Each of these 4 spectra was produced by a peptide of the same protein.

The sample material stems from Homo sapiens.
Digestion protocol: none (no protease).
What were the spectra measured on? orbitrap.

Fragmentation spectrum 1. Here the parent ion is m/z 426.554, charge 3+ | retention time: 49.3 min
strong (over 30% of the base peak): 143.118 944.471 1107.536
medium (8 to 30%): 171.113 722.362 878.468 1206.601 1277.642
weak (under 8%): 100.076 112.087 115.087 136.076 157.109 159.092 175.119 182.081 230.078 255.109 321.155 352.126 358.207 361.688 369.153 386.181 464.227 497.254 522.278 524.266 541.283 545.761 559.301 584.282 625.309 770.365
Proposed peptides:
1. AVNDRPTWRY (confident)
What each peak is: Imm-R-NH3 = 112.087, Imm-Y = 136.076, a(2) = 143.118, Imm-W = 159.092, b(2) = 171.113, y(1) = 182.081, int(ND) = 230.078, y(2)-NH3 = 321.155, y(5)++ = 361.688, int(NDR) = 386.181, y(7)++ = 497.254, y(3) = 524.266, y(8)-NH3++ = 545.761, y(4) = 625.309, y(5) = 722.362, y(6) = 878.468, y(8) = 1107.536, y(9) = 1206.601, prec = 1277.642

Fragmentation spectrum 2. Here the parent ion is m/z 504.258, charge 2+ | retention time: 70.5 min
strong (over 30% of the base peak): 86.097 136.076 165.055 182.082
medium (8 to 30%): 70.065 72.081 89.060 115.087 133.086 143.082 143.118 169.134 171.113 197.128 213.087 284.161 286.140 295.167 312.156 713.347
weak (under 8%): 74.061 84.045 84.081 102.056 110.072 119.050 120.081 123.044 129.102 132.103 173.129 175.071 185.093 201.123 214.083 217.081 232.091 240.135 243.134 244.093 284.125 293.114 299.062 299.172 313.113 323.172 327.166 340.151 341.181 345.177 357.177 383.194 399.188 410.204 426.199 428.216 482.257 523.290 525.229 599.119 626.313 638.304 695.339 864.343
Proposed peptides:
1. AVDPVSGSLY (confident)
What each peak is: Imm-P = 70.065, Imm-V = 72.081, Imm-L/I = 86.097, Imm-Y = 136.076, a(2) = 143.118, int(PV-CO) = 169.134, b(2) = 171.113, int(SL-CO) = 173.129, y(1) = 182.082, int(DP-CO) = 185.093, int(PV) = 197.128, int(SL) = 201.123, int(DP) = 213.087, int(SGS-H2O) = 214.083, int(SGS) = 232.091, int(PVS) = 284.161, b(3) = 286.140, y(2) = 295.167, int(VDP) = 312.156, int(PVSG) = 341.181, int(SGSL) = 345.177, b(4) = 383.194, int(DPVS) = 399.188, int(PVSGS) = 428.216, b(5) = 482.257, b(7) = 626.313, b(8)-H2O = 695.339, b(8) = 713.347

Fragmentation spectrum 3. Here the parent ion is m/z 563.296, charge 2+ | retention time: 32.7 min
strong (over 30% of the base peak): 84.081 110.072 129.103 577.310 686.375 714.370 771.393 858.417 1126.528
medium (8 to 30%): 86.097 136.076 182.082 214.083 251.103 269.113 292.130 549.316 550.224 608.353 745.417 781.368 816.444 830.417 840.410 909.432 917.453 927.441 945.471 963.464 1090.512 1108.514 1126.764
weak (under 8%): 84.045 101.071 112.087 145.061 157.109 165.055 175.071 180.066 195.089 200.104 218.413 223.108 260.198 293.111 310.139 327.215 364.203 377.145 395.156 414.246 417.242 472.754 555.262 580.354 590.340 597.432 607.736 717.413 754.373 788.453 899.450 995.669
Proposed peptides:
1. RGLPPSHAQY (confident)
What each peak is: Imm-Q-NH3 = 84.045, Imm-L/I = 86.097, Imm-Q = 101.071, Imm-H = 110.072, Imm-R-NH3 = 112.087, Imm-Y = 136.076, y(1) = 182.082, y(2)-H2O = 292.130, y(2)-NH3 = 293.111, y(2) = 310.139, b(3) = 327.215, b(7)-H2O++ = 364.203, b(9)++ = 472.754, a(6) = 580.354, b(6)-H2O = 590.340, b(6) = 608.353, a(7) = 717.413, b(7) = 745.417, y(7)-H2O = 781.368, a(8) = 788.453, b(8) = 816.444
Another precursor seems to contribute: RSLGYHGSSY, charge 2, m/z 563.77; its peaks: y(2) = 269.113, b(4) = 414.246, y(5) = 550.224, b(5) = 577.310, b(6) = 714.370, b(7) = 771.393

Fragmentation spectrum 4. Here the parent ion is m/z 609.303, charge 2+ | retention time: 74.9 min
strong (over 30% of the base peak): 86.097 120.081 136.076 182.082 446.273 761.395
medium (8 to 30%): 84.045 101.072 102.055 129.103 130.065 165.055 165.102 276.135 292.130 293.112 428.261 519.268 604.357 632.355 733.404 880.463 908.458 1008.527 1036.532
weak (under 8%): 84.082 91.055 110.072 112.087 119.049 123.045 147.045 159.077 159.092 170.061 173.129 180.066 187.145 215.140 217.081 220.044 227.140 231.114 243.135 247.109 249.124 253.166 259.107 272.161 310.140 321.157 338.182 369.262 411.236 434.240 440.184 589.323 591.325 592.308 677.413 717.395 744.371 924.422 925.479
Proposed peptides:
1. RFTNIEFQY (confident)
What each peak is: Imm-E-H2O = 84.045, Imm-L/I = 86.097, Imm-Q = 101.072, Imm-E = 102.055, Imm-R-NH3 = 112.087, Imm-F = 120.081, Imm-Y = 136.076, y(1) = 182.082, int(IE-CO) = 215.140, int(FT-H2O) = 231.114, int(IE) = 243.135, int(FT) = 249.124, int(FQ) = 276.135, y(2)-H2O = 292.130, y(2)-NH3 = 293.112, y(2) = 310.140, y(3)-NH3 = 440.184, b(4) = 519.268, a(5) = 604.357, b(5) = 632.355, a(6) = 733.404, b(6)-NH3 = 744.371, b(6) = 761.395, a(7) = 880.463, b(7) = 908.458, a(8) = 1008.527, b(8) = 1036.532

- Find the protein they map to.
  Teneurin-2 (TENM2, Q9NT68).